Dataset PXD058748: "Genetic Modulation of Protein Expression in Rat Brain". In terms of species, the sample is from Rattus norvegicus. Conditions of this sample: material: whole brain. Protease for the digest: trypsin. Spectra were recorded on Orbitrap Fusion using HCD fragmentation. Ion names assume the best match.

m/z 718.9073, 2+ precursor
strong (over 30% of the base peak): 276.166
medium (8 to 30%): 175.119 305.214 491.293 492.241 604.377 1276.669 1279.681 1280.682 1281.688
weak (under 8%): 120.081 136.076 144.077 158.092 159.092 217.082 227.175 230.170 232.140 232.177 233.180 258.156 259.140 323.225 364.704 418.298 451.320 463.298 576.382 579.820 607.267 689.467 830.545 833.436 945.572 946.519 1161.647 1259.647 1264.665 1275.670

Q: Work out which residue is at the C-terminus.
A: R, arginine.

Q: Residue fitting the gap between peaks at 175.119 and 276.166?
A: The gap comes to 101.047. The residue that fits is threonine (T), residue mass 101.048.

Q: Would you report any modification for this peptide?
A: Reportable modification: yes; a TMTpro tag on the N-terminus.

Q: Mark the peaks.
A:
175.119  y_1
276.166  y_2
492.241  y_4
607.267  y_5
833.436  y_7
946.519  y_8
491.293  b_1
604.377  b_2
830.545  b_4
945.572  b_5
1161.647  b_7
158.092  y_1-NH3
258.156  y_2-H2O
259.140  y_2-NH3
463.298  a_1
576.382  a_2
689.467  a_3
217.082  internal DT
227.175  internal LL
159.092  imm(W)
305.214  whole tag

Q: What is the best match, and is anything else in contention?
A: [+304.2071]-WLLLDTDTR
Match probability: 99%

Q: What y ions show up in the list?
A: y1, y2, y4, y5, y7 and y8.

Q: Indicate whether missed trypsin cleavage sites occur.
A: No site was missed.

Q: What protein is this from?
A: Echinoderm microtubule-associated protein-like 2 (Eml2, Q6P6T4), residues 442 to 450.